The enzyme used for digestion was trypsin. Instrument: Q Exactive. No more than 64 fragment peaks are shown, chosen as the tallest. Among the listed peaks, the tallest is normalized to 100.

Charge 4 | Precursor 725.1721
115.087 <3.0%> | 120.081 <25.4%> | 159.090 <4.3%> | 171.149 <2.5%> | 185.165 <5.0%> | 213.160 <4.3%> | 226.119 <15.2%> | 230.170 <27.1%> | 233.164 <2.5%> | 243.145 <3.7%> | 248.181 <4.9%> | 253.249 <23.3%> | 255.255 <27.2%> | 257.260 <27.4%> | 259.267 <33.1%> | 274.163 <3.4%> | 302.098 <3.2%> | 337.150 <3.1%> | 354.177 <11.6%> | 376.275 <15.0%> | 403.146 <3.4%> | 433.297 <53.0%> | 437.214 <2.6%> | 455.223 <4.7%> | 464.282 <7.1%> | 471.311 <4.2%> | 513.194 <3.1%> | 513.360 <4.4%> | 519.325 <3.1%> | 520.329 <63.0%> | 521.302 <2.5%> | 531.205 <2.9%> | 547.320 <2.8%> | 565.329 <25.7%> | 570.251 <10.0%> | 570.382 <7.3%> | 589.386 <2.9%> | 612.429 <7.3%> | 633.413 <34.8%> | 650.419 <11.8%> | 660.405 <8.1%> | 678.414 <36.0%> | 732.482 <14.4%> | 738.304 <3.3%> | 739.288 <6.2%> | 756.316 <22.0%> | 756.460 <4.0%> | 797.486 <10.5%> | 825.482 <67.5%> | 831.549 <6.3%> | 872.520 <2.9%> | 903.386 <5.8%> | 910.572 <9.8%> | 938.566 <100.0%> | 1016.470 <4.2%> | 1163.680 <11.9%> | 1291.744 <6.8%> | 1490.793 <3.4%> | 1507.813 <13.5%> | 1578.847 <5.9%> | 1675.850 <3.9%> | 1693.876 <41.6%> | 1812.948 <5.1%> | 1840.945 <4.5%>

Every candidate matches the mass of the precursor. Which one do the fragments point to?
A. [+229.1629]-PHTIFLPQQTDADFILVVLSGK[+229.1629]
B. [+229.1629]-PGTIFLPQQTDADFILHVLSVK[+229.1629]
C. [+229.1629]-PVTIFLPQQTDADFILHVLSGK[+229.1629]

It's A: [+229.1629]-PHTIFLPQQTDADFILVVLSGK[+229.1629]. Number of matched b and y ions: 18 for A, 1 for B and 5 for C.

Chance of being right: 99%
Annotation: 120.081: imm. F | 185.165: int(LV-CO) | 213.160: int(LV) | 226.119: int(PQ) | 230.170: whole tag | 274.163: b(3)-H2O++ | 302.098: int(DAD) | 354.177: int(PQQ) | 376.275: y(1) | 403.146: int(TDAD) | 433.297: y(2) | 455.223: int(PQQT) | 464.282: b(2) | 520.329: y(3) | 547.320: b(3)-H2O | 565.329: b(3) | 570.251: int(PQQTD) | 633.413: y(4) | 650.419: a(4) | 660.405: y(10)++ | 678.414: b(4) | 732.482: y(5) | 797.486: a(5) | 825.482: b(5) | 831.549: y(6) | 910.572: a(6) | 938.566: b(6) | 1163.680: b(8) | 1291.744: b(9) | 1490.793: b(11)-NH3 | 1507.813: b(11) | 1578.847: b(12) | 1675.850: b(13)-H2O | 1693.876: b(13) | 1812.948: a(14) | 1840.945: b(14)